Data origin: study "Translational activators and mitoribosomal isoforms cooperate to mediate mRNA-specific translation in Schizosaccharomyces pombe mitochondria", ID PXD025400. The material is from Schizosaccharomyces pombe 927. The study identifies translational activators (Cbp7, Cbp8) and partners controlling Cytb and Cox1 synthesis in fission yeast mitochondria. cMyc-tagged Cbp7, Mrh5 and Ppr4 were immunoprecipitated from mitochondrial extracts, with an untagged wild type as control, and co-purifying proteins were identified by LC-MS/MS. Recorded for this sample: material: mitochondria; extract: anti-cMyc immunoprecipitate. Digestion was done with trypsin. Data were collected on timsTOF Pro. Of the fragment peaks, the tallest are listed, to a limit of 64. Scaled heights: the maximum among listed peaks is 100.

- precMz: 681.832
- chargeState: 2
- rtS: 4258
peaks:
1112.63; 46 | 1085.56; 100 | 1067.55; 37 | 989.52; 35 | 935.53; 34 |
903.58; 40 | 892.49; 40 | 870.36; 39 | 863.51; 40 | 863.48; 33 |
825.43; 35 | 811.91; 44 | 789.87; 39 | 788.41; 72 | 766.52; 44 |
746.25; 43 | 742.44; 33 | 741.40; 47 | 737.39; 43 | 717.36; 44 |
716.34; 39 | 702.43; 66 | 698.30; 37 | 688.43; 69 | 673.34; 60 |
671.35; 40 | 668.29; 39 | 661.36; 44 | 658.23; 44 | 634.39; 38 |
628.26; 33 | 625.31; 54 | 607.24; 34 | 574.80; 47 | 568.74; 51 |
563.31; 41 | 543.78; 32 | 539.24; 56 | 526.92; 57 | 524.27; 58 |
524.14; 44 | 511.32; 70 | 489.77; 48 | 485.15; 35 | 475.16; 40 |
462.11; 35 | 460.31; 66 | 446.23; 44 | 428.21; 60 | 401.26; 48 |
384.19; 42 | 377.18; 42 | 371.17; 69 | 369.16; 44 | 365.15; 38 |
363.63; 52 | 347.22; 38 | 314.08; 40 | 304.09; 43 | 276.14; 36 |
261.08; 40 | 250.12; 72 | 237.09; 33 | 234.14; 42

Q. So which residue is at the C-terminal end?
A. Lysine, symbol K.

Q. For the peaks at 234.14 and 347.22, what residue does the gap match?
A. Gap 113.08: leucine or isoleucine (L/I), residue mass 113.08.

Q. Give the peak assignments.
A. y9 at 1085.56 | a2 at 250.12 | y6 at 688.43 | y4 at 460.31 | parent-NH3^2 at 673.34 | b5-NH3 at 658.23 | y2 at 234.14 | b2-NH3 at 261.08 | y3 at 347.22 | b3 at 365.15 | y9-H2O at 1067.55

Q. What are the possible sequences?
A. NYSYM[Oxidation]DILLSK - secure

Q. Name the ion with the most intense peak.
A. Peak at m/z 1085.56, assigned y9: the last 9 residues (SYMDILLSK), charge 1+.

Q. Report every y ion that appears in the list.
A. y2, y3, y4, y6 and y9.

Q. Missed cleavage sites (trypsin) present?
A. No, none.